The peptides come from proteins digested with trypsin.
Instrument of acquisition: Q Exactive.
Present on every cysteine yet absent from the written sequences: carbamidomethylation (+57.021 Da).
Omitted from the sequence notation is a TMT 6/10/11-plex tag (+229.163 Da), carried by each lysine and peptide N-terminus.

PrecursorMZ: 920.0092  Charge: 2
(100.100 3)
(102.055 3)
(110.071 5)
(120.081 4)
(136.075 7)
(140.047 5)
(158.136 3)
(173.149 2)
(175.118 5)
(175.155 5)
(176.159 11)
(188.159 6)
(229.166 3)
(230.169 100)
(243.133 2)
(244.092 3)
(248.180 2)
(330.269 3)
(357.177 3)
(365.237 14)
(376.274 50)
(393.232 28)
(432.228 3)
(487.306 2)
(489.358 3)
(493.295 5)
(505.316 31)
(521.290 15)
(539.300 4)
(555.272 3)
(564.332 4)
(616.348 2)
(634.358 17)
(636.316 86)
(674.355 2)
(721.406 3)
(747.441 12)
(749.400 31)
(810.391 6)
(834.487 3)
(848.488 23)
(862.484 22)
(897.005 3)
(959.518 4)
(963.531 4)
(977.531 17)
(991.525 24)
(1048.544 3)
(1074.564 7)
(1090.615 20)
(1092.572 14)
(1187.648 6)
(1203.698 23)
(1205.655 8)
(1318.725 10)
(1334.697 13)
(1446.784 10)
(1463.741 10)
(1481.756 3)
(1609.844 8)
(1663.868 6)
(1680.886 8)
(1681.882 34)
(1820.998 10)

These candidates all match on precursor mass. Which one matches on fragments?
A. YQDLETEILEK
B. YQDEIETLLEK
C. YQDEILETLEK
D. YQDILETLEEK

D
Matched b and y fragment ions: 12 for A, 10 for B, 12 for C and 20 for D.

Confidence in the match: 0.99
What each peak is:
immonium E 102.055
immonium Y 136.075
whole tag 230.169
int(LE) 243.133
int(QD) 244.092
int(QDI) 357.177
a1 365.237
y1 376.274
b1 393.232
y2-H2O 487.306
a2 493.295
y2 505.316
b2 521.290
y3-H2O 616.348
y3 634.358
b3 636.316
a4 721.406
y4 747.441
b4 749.400
a5 834.487
y5 848.488
b5 862.484
y6-H2O 959.518
a6 963.531
y6 977.531
b6 991.525
b7-H2O 1074.564
y7 1090.615
b7 1092.572
b8-H2O 1187.648
y8 1203.698
b8 1205.655
y9 1318.725
b9 1334.697
y10 1446.784
b10 1463.741